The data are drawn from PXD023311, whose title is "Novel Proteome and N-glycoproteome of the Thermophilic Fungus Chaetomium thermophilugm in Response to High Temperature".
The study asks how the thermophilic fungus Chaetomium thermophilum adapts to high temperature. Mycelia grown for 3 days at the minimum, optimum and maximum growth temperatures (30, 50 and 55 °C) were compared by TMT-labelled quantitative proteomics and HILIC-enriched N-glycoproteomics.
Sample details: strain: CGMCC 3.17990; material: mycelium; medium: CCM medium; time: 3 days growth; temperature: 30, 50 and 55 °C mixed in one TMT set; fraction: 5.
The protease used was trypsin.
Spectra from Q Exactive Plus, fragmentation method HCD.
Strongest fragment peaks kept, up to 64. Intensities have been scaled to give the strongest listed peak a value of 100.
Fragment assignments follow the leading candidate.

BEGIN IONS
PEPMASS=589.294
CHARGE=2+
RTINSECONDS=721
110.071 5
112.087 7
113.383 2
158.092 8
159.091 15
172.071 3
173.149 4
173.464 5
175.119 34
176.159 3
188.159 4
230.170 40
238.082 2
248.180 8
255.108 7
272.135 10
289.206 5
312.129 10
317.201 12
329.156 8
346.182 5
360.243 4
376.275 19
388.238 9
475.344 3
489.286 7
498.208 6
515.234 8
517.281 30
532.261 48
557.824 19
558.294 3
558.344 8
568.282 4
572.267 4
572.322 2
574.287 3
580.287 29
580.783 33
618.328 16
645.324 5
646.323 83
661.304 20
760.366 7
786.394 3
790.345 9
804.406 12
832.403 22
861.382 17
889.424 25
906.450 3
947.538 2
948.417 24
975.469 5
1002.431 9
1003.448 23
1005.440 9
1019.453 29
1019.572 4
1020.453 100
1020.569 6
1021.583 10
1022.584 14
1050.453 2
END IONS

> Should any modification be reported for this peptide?
Yes. Modification list: a TMT 6/10/11-plex tag on the N-terminus.

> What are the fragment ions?
175.119 y1 | 346.182 y3 | 532.261 y4 | 661.304 y5 | 790.345 y6 | 861.382 y7 | 317.201 b1 | 388.238 b2 | 517.281 b3 | 646.323 b4 | 832.403 b5 | 889.424 b6 | 158.092 y1-NH3 | 272.135 y2-NH3 | 329.156 y3-NH3 | 515.234 y4-NH3 | 289.206 a1 | 360.243 a2 | 489.286 a3 | 618.328 a4 | 804.406 a5 | 580.287 prec-H2O++ | 580.783 prec-NH3++ | 172.071 internal-GN | 112.087 imm. R-NH3 | 159.091 imm. W | 230.170 intact tag

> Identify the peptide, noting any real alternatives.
{"[TMT6plex]-SAEEWGNR": "99%"}

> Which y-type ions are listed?
y1, y3, y4, y5, y6 and y7.